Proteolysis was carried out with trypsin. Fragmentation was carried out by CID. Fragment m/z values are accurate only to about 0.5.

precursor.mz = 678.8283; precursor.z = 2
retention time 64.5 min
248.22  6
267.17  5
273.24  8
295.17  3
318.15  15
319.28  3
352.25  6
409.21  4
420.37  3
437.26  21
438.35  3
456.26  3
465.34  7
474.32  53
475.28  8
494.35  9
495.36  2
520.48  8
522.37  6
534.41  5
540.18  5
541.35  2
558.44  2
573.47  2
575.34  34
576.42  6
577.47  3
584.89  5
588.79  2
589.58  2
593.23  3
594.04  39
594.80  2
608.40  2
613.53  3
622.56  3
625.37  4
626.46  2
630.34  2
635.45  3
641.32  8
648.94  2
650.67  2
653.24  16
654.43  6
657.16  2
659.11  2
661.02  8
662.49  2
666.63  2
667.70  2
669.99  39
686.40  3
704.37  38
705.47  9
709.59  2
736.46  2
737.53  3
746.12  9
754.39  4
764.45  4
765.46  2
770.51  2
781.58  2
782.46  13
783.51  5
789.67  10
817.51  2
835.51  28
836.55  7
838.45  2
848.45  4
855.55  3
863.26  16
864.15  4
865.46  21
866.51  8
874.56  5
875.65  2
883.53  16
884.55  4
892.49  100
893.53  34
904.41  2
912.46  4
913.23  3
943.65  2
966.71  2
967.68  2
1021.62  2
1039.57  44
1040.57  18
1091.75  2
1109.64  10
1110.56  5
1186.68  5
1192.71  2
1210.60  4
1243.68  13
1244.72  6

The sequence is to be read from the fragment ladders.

Converting the precursor at m/z 678.8283 (2+) to neutral mass gives 1355.642 Da.

y fragments, read from the C-terminus, starting with one water and one proton (19.018):
y2 248.22: +229.20 = a gap that could be D + N, or K/Q + T
y4 474.32: +226.10 = a gap that could be E + P, or L/I + L/I
y5 575.34: +101.02 = T
y6 704.37: +129.03 = E
y7 835.51: +131.14 = M
y8 892.49: +56.98 = G
y9 1039.57: +147.08 = F
y10 1186.68: +147.11 = F
y11 1243.68: +57.00 = G
Step from the final y ion to the whole peptide (MH+): 112.97 = L/I

b series, read from the N-terminus, beginning at a proton (1.007):
b ion 318.15: +317.14 = a gap that could be M + W
b ion 465.34: +147.19 = F
b ion 522.37: +57.03 = G
b ion 653.24: +130.87 = M
b ion 782.46: +129.22 = E
b ion 883.53: +101.07 = T
b ion 1109.64: +226.11 = a gap that could be E + P, or L/I + L/I
b ion 1210.60: +100.96 = T
The whole peptide (MH+ - H2O) lies 128.04 above the last b ion, matching K/Q

Together the steps give LGFFGMET(226.11 Da)T(K/Q), with each open stretch written as its mass. Read L as L or I.

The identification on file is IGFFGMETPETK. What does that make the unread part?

- PE: calculated 226.095, observed 226.11
Total: 1355.643 Da calculated, 1355.642 Da from the precursor.

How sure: 99%
Annotation:
248.22 y2
474.32 y4
575.34 y5
704.37 y6
835.51 y7
892.49 y8
1039.57 y9
1186.68 y10
594.04 y10(2+)
1243.68 y11
318.15 b3
465.34 b4
522.37 b5
653.24 b6
782.46 b7
883.53 b8
1109.64 b10
1210.60 b11
456.26 y4-H2O
686.40 y6-H2O
874.56 y8-H2O
635.45 b6-H2O
764.45 b7-H2O
865.46 b8-H2O
1192.71 b11-H2O
437.26 a4
494.35 a5
625.37 a6
754.39 a7
669.99 precursor-H2O(2+)
475.28 y4 isotope
576.42 y5 isotope
654.43 b6 isotope
705.47 y6 isotope
765.46 b7-H2O isotope
783.51 b7 isotope
836.55 y7 isotope
866.51 b8-H2O isotope
875.65 y8-H2O isotope
884.55 b8 isotope
893.53 y8 isotope
1040.57 y9 isotope
1110.56 b10 isotope
1244.72 y11 isotope